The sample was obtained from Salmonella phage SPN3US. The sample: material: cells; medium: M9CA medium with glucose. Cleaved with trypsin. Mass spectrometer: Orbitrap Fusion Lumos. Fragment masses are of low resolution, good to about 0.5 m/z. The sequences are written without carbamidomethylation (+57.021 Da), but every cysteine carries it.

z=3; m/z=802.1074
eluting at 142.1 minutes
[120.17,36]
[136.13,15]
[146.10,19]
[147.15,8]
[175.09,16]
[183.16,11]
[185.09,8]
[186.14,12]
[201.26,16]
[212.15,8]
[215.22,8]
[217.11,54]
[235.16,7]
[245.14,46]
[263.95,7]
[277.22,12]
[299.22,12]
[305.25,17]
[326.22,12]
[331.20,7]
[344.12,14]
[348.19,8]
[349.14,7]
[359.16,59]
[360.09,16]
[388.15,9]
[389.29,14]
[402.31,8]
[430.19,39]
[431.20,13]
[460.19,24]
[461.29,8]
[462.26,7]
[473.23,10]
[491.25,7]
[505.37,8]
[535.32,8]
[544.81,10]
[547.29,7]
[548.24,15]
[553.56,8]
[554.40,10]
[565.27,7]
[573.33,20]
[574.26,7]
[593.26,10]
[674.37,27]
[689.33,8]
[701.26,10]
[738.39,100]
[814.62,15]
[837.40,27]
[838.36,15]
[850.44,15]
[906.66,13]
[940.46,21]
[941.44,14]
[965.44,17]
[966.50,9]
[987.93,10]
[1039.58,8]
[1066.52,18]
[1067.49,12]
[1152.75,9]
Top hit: (+26)-FANAYLANITFLVHNALSLGTK (strong)
PTMs: an acetaldehyde adduct on the N-terminus | Theoretical neutral mass: 2403.2951 Da | Precursor mass error: +2.2 ppm | Backbone bonds with an ion: 10 of 21 | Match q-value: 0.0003 | Protein match: Uncharacterized protein (SPN3US_0078, G5DEH1) | Residues: 393-414 | Residues whose order the peaks leave open: F1-A2, L6-A7, N8-F11, H14-L17, S18-L19, G20-K22
Fragment matches: 120.17 is F immonium, 136.13 is Y immonium, 146.10 is a1, 217.11 is a2, 245.14 is b2, 305.25 is y3, 331.20 is a3, 359.16 is b3, 360.09 is b3 13C, 430.19 is b4, 431.20 is b4 13C, 505.37 is y5, 565.27 is a5, 593.26 is b5, 674.37 is b12-H2O++, 689.33 is y7 or b6-NH3, 814.62 is y15++, 906.66 is y17++, 940.46 is y9, 941.44 is y9 13C, 987.93 is y18++, 1039.58 is y10, 1152.75 is y11